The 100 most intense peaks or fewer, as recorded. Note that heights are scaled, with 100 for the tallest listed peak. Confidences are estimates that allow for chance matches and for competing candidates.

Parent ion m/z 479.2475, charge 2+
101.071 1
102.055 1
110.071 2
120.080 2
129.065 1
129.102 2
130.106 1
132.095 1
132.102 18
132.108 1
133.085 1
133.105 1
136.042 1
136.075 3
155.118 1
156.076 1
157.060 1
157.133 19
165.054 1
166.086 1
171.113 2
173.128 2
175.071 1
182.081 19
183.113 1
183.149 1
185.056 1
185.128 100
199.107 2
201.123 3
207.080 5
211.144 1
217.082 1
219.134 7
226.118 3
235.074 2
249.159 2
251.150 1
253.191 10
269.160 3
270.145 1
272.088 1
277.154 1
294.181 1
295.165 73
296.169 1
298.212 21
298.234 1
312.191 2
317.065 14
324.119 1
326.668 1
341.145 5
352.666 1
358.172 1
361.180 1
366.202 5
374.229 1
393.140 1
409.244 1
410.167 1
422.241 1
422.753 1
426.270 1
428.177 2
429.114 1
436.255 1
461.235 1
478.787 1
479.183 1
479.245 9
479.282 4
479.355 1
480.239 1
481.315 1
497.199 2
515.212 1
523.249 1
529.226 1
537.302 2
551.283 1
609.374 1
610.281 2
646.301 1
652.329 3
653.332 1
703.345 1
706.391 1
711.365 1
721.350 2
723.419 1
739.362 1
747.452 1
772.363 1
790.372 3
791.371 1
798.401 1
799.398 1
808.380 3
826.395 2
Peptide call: TPLPQDSSL
Chance of being right: 90%
Modifications: none; Error: -1.1 ppm; Share of listed intensity explained: 15%; Backbone bonds with an ion: 7 of 8; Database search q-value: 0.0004; Taxon: Homo sapiens; Observed mass: 956.480 Da; Residues the ladder does not order: T1-P2
Annotation: {"101.071": "Q immonium", "132.102": "y1", "133.105": "y1 13C", "171.113": "a2", "199.107": "b2", "201.123": "y2-H2O", "219.134": "y2", "294.181": "b3-H2O", "312.191": "b3", "409.244": "b4", "479.245": "parent^2", "537.302": "b5", "646.301": "y6", "652.329": "b6", "653.332": "b6 13C", "711.365": "a7", "721.350": "b7-H2O", "739.362": "b7", "798.401": "a8", "799.398": "a8 13C", "808.380": "b8-H2O", "826.395": "b8"}

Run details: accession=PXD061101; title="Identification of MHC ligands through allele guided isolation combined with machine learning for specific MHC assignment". Sample origin: Homo sapiens. The sample: strain: LP-1; material: cell line MHC class I immunopeptides; extract: 20% acetonitrile C18 elution. These are peptides measured without any protease digest. Peptides were fragmented with HCD and the spectra were recorded on Q Exactive.